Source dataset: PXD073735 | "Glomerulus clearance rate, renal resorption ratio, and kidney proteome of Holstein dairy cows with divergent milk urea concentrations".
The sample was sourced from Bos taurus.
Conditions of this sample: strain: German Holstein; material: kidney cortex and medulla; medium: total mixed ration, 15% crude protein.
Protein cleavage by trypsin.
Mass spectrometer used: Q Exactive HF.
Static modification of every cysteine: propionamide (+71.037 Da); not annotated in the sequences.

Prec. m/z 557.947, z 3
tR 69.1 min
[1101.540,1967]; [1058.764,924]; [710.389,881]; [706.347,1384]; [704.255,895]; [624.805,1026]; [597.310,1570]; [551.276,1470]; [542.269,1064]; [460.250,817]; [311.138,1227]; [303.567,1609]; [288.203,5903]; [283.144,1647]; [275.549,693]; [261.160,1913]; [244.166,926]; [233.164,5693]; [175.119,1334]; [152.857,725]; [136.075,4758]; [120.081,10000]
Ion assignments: y1 +R = 175.119, y2 +L = 288.203, y4 +GD = 460.250, y5 +H = 597.310, y6 +L = 710.389, y9 +SNW(+3.99) = 1101.540, y9 2+ = 551.276, y10 2+ +F = 624.805, y11 2+ +Y = 706.347, b2 +FL = 261.160, y9-H2O 2+ = 542.269, a2 = 233.164, int(YF-CO) = 283.144, int(YF) = 311.138, immonium F = 120.081, immonium Y = 136.075
Rank 1: FLYFSNW(+3.99)LHGDLR - 0.85
PTMs: oxidation to kynurenine on W7; Formula: C80H110N20O20; Intensity explained: 88%; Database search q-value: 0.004; Protein: Methanethiol oxidase (SELENBP1, Q2KJ32); Residues: 321-333; Species: Bos taurus; Neutral mass: 1670.819 Da; Order taken from the database: F1-L2, S5-W7, G10-D11